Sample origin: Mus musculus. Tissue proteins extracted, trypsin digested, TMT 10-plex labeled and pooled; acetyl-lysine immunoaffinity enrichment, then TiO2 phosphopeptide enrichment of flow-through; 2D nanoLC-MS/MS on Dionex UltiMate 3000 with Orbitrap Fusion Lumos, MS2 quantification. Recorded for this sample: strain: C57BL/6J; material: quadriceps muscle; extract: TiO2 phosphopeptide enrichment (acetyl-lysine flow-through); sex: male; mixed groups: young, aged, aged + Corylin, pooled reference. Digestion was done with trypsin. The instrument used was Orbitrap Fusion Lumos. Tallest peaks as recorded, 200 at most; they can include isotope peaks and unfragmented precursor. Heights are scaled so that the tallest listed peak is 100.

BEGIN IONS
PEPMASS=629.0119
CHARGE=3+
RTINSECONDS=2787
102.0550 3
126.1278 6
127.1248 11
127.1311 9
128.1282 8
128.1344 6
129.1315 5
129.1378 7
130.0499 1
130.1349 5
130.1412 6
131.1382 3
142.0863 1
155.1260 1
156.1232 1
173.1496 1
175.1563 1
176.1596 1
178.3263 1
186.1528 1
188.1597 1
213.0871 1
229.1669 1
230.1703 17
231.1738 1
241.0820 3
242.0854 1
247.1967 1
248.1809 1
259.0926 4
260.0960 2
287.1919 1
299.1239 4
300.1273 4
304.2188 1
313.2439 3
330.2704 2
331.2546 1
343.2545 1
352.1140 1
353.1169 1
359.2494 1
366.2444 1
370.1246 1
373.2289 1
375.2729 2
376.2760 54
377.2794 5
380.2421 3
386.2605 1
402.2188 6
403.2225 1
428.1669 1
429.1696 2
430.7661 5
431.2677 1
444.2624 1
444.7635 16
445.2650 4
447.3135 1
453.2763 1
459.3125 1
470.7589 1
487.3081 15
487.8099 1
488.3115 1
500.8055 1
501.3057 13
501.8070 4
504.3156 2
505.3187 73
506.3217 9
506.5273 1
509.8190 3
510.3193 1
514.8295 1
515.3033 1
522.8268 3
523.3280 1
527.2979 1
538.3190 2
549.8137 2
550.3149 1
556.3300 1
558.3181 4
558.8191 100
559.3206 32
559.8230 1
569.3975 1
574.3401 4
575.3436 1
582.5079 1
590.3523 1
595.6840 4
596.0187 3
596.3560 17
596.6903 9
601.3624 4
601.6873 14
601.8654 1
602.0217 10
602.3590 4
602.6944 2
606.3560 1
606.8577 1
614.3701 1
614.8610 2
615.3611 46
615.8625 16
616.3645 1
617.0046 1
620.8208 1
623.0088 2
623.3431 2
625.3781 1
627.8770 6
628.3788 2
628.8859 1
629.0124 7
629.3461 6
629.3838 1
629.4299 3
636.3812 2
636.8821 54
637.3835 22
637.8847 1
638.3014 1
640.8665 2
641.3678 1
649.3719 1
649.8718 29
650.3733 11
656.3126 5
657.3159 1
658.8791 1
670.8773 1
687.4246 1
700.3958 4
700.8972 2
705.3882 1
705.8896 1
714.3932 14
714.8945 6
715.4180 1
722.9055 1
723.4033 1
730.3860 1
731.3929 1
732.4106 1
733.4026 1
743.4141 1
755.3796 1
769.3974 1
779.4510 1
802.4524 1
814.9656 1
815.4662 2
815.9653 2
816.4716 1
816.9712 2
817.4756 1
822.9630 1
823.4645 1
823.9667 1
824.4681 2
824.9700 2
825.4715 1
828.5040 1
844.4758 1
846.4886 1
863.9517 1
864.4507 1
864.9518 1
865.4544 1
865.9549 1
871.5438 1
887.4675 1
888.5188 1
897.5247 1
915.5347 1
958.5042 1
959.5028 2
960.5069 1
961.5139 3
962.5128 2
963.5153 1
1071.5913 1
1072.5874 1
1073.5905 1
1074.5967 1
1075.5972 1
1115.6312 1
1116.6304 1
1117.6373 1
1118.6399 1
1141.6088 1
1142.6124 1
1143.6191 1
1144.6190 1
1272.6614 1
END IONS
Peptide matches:
- (+229.16)-GDK(+229.16)ELDLC(+47.98)EK(+229.16) - fairly confident
Mods: a TMT 6/10/11-plex tag on the N-terminus, a TMT 6/10/11-plex tag on K3, trioxidation on C8 and a TMT 6/10/11-plex tag on K10 | Molecular formula: C71[13C]12H140N15[15N]3O28S | Calculated mass: 1884.0119 Da | Error: +1.1 ppm | Backbone bonds with an ion: 9 of 9 | Protein: Titin (Ttn, A2ASS6) | Location: 30873-30882 | Observed mass: 1884.014 Da
Explained peaks: imm(E) at 102.0550, tag reporter at 126.1278, tag reporter at 127.1248, tag reporter at 127.1311, tag reporter at 128.1282, tag reporter at 128.1344, tag reporter at 129.1315, tag reporter at 129.1378, tag reporter at 130.1349, tag reporter at 130.1412, tag reporter at 131.1382, intact tag at 230.1703, intact tag M+1 at 231.1738, b1 at 287.1919, y1-NH3 at 359.2494, y1 at 376.2760, y1 M+1 at 377.2794, b3 2+ at 380.2421, b2 at 402.2188, b2 M+1 at 403.2225, b4 2+ at 444.7635, b4 2+ M+1 at 445.2650, y2-H2O at 487.3081, y2-H2O M+1 at 488.3115, b5 2+ at 501.3057, b5 2+ M+1 at 501.8070, y2 at 505.3187, y2 M+1 at 506.3217, b6-H2O 2+ at 549.8137, b6-H2O 2+ M+1 at 550.3149, b6 2+ at 558.8191, b6 2+ M+1 at 559.3206, b6 2+ M+2 at 559.8230, b7-H2O 2+ at 606.3560, b7-H2O 2+ M+1 at 606.8577, b7 2+ at 615.3611, b7 2+ M+1 at 615.8625, b7 2+ M+2 at 616.3645, precursor-H2O 3+ at 623.0088, precursor-H2O 3+ M+1 at 623.3431, precursor 3+ at 629.0124, precursor 3+ M+1 at 629.3461, y3-H2O at 638.3014, y3 at 656.3126, y3 M+1 at 657.3159, internal-DK(+229.16)EL at 715.4180, y8-H2O 2+ at 733.4026, b9 2+ at 755.3796, y4 at 769.3974, b4 at 888.5188, b6 at 1116.6304, b6 M+1 at 1117.6373, b6 M+2 at 1118.6399